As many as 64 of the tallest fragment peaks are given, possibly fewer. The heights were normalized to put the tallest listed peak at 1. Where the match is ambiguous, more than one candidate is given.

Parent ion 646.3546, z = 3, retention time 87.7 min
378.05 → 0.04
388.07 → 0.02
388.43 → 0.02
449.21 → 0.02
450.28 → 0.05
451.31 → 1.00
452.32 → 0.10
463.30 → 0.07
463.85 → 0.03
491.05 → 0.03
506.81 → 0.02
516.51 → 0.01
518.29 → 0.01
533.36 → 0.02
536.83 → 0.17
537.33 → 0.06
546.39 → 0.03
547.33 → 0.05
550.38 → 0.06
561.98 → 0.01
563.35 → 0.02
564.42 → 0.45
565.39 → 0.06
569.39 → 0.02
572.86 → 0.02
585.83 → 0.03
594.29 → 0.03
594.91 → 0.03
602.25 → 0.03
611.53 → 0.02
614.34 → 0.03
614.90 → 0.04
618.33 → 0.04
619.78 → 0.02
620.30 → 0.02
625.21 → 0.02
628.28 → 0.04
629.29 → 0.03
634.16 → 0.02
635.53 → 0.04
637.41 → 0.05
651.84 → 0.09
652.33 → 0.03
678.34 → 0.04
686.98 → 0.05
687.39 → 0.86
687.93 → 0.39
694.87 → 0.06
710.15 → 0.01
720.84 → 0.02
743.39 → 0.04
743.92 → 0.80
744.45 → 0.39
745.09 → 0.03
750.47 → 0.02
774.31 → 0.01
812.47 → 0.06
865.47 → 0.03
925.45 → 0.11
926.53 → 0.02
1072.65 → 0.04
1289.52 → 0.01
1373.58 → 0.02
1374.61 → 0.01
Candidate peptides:
  [TMTpro]-TYDQLFDDALK[TMTpro] | very strong
Modified residues: a TMTpro tag on the N-terminus and a TMTpro tag on K11 | Molecular formula: C76[13C]14H139N15[15N]4O27 | Calculated monoisotopic mass: 1936.0439 Da | Explained intensity: 68% | Bonds covered: 7 of 10 | Order taken from the database: T1-Q4
Identified fragments:
378.05 → 0.04 (n/a)
388.07 → 0.02 (n/a)
388.43 → 0.02 (n/a)
449.21 → 0.02 (n/a)
450.28 → 0.05 (n/a)
451.31 → 1.00 (y1)
452.32 → 0.10 (y1 iso1)
463.30 → 0.07 (b5++)
463.85 → 0.03 (n/a)
491.05 → 0.03 (n/a)
506.81 → 0.02 (y6++)
516.51 → 0.01 (n/a)
518.29 → 0.01 (n/a)
533.36 → 0.02 (n/a)
536.83 → 0.17 (b6++)
537.33 → 0.06 (n/a)
546.39 → 0.03 (y2-H2O)
547.33 → 0.05 (y2-NH3)
550.38 → 0.06 (n/a)
561.98 → 0.01 (n/a)
563.35 → 0.02 (n/a)
564.42 → 0.45 (y2)
565.39 → 0.06 (y2 iso1)
569.39 → 0.02 (n/a)
572.86 → 0.02 (n/a)
585.83 → 0.03 (n/a)
594.29 → 0.03 (b7++)
594.91 → 0.03 (n/a)
602.25 → 0.03 (n/a)
611.53 → 0.02 (n/a)
614.34 → 0.03 (n/a)
614.90 → 0.04 (n/a)
618.33 → 0.04 (n/a)
619.78 → 0.02 (n/a)
620.30 → 0.02 (n/a)
625.21 → 0.02 (n/a)
628.28 → 0.04 (n/a)
629.29 → 0.03 (n/a)
634.16 → 0.02 (n/a)
635.53 → 0.04 (y3)
637.41 → 0.05 (n/a)
651.84 → 0.09 (b8++)
652.33 → 0.03 (n/a)
678.34 → 0.04 (b9-H2O++)
686.98 → 0.05 (n/a)
687.39 → 0.86 (b9++)
687.93 → 0.39 (n/a)
694.87 → 0.06 (n/a)
710.15 → 0.01 (n/a)
720.84 → 0.02 (n/a)
743.39 → 0.04 (n/a)
743.92 → 0.80 (b10++)
744.45 → 0.39 (n/a)
745.09 → 0.03 (n/a)
750.47 → 0.02 (y4)
774.31 → 0.01 (n/a)
812.47 → 0.06 (b4)
865.47 → 0.03 (y5)
925.45 → 0.11 (b5)
926.53 → 0.02 (b5 iso1)
1072.65 → 0.04 (b6)
1289.52 → 0.01 (n/a)
1373.58 → 0.02 (b9)
1374.61 → 0.01 (b9 iso1)

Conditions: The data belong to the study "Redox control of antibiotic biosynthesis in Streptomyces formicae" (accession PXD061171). In terms of species, the sample is from Streptomyces formicae. Recorded for this sample: material: whole-cell biomass; medium: SFM agar; time: 5 days growth. The proteins were cleaved with trypsin. The fragmentation method was CID, and the measurements were made on Orbitrap Eclipse. The fragment scans are low resolution (about ±0.5 m/z).